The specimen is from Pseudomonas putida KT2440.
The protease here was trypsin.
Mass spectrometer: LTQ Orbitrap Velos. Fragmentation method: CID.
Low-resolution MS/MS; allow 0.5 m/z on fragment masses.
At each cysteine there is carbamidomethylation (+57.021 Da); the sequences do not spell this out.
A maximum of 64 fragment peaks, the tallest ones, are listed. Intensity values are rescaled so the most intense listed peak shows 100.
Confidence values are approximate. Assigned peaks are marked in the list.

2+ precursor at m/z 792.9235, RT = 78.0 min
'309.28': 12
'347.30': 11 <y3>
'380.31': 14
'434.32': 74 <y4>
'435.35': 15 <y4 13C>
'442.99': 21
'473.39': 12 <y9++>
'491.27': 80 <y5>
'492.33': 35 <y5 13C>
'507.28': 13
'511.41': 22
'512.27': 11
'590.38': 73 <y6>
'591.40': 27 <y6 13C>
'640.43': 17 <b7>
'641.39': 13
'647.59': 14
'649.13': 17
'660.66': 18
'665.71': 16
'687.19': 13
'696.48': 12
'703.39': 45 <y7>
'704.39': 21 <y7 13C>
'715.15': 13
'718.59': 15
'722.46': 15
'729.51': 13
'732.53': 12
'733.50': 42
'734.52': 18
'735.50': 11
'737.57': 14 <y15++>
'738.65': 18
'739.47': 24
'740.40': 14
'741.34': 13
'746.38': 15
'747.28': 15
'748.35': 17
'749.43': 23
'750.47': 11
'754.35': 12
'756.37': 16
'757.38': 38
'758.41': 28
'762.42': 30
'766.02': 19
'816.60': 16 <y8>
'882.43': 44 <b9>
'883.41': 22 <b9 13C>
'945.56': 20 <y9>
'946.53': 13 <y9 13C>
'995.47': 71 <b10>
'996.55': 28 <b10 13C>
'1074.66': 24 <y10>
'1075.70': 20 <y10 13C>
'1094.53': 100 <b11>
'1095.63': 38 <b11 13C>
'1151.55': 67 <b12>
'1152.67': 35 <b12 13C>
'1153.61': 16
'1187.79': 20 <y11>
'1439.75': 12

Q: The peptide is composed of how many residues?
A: Residue count: 16.

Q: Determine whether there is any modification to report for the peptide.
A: Yes, record cyclisation to pyroglutamate on the N-terminus.

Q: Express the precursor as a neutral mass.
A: 1583.832 Da. Working: subtract the proton mass 1.00728 from the m/z, then multiply by 2.

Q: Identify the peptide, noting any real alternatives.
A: (-17.03)-QGASALEELLVGSVTK
ID confidence: very strong

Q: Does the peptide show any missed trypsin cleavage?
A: No, none.

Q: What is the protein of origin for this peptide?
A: Universal stress protein family (PP_2648, Q88JK1), residues 280 to 295.

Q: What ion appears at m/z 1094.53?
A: Peak at m/z 1094.53, assigned b11: the first 11 residues (QGASALEELLV), charge 1+.